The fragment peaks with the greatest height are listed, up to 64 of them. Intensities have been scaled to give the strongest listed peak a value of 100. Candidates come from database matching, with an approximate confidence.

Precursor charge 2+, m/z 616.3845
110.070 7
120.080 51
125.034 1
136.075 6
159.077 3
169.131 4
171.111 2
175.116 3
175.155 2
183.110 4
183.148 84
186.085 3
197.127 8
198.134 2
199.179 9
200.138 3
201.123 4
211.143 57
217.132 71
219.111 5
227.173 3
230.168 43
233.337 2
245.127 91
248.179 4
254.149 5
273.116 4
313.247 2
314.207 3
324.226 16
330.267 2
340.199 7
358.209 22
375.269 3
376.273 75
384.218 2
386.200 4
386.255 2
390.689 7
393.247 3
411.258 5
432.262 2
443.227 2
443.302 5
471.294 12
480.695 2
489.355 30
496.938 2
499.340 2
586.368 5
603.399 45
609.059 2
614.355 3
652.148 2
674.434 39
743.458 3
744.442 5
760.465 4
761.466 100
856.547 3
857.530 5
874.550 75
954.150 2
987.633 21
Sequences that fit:
1. FPILSANIK(+229.16) (prob. 0.99)
Modified residues: a TMT 6/10/11-plex tag on K9 | Monoisotopic mass: 1230.7539 Da | Precursor mass error: +0.4 ppm | Matched intensity: 89% | Bonds covered: 7 of 8 | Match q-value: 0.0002 | Observed mass: 1230.754 Da | Order not shown by the fragments: F1-P2
Peak identities:
376.273: y(1)
489.355: y(2)
603.399: y(3)
674.434: y(4)
761.466: y(5)
874.550: y(6)
987.633: y(7)
245.127: b(2)
358.209: b(3)
471.294: b(4)
586.368: y(3)-NH3
743.458: y(5)-H2O
744.442: y(5)-NH3
857.530: y(6)-NH3
340.199: b(3)-H2O
217.132: a(2)
183.110: internal-LS-H2O
183.148: internal-PI-CO
186.085: internal-AN
199.179: internal-IL-CO
201.123: internal-LS
211.143: internal-PI
227.173: internal-IL
273.116: internal-SAN
314.207: internal-ILS
324.226: internal-PIL
386.200: internal-LSAN
411.258: internal-PILS
120.080: immonium F
230.168: cleaved tag

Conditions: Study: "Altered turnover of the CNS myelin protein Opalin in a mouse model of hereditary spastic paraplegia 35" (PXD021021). In terms of species, the sample is from Mus musculus. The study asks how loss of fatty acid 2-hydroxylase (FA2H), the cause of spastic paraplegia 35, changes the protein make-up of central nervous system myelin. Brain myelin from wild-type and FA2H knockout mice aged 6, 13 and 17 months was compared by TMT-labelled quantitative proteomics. Protein digestion was performed with trypsin. Source instrument: LTQ Orbitrap Velos. Where isotope peaks gave a fragment's charge, it was converted to its singly charged m/z.